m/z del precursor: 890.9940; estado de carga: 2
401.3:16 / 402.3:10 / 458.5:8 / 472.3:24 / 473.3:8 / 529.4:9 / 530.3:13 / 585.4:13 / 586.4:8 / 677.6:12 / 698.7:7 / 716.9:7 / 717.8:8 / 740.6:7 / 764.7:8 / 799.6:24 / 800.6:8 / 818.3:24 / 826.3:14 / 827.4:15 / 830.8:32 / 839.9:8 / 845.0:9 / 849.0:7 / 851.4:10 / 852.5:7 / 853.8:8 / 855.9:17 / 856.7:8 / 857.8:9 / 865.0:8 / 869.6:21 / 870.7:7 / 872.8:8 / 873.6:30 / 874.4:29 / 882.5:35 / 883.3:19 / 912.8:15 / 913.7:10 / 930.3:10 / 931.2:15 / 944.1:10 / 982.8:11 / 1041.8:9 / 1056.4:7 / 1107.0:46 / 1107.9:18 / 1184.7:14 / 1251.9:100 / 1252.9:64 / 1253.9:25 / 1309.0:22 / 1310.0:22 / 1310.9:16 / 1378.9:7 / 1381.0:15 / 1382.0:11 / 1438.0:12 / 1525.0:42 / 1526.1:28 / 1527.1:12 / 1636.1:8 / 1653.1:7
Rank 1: KQSE[Carbamidomethyl]PLEITLLAPER
ID confidence: likely
Lower-ranked matches: none
Fragment assignments: 1251.9 -> y11 | 1252.9 -> y11 13C | 1525.0 -> y13 | 882.5 -> p-H2O 2+ | 1526.1 -> y13 13C | 799.6 -> y7 | 472.3 -> y4 | 1310.0 -> b11 | 869.6 -> b7 | 401.3 -> y3 | 1310.9 -> b11 13C | 827.4 -> y14 2+ | 912.8 -> y8 | 1381.0 -> b12 | 530.3 -> b4 | 585.4 -> y5 | 1438.0 -> y12 | 1382.0 -> b12 13C | 982.8 -> b8 | 913.7 -> y8 13C | 1041.8 -> y9 | 800.6 -> y7 13C | 1636.1 -> y14-NH3 | 473.3 -> y4 13C | 870.7 -> b7 13C | 698.7 -> y6 | 1653.1 -> y14 | 740.6 -> b6

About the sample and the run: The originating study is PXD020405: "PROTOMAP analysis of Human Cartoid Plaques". The sample was obtained from Homo sapiens. Experimental condition: material: carotid atherosclerotic plaque tissue; clinical group: carotid atherosclerosis; method: SDS-PAGE in-gel tryptic digest, label-free LC-MS/MS; fraction: gel band 1. The digest was prepared with trypsin. Fragmentation = CID. MS2 resolution: low (0.5 m/z tolerance).